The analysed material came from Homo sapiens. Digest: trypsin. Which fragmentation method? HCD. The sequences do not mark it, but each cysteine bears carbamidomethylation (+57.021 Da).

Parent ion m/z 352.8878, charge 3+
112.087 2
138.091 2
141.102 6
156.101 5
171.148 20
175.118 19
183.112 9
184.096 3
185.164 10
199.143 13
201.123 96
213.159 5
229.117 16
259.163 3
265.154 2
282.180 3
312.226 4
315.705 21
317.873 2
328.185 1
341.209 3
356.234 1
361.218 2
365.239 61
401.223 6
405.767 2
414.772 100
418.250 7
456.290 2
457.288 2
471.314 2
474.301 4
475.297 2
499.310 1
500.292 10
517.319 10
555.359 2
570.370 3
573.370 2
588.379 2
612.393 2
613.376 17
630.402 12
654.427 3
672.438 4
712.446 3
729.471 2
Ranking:
- DLVVLVSRR: almost certain, 99%
Elemental formula: C46H85N15O13
Theoretical neutral mass: 1055.6451 Da
Matched intensity: 89%
Cleavages seen: 7 of 8
Protein match: Acetyl-coenzyme A thioesterase (ACOT12, Q8WYK0)
Taxon: Homo sapiens
Neutral mass: 1055.642 Da
Peak identities:
112.09,imm R-17
171.15,int. VV-28
175.12,y1
185.16,int. LV-28
199.14,int. VV
201.12,a2
213.16,int. LV
229.12,b2
259.16,y4^2+
312.23,int. LVV
315.71,y5^2+
328.19,b3
356.23,y6-18^2+
365.24,y6^2+
401.22,y3-17
405.77,y7-18^2+
414.77,y7^2+
418.25,y3
456.29,int. LVSR
471.31,y8^2+
499.31,y4-18
500.29,y4-17
517.32,y4
612.39,y5-18
613.38,y5-17
630.40,y5
712.45,y6-17
729.47,y6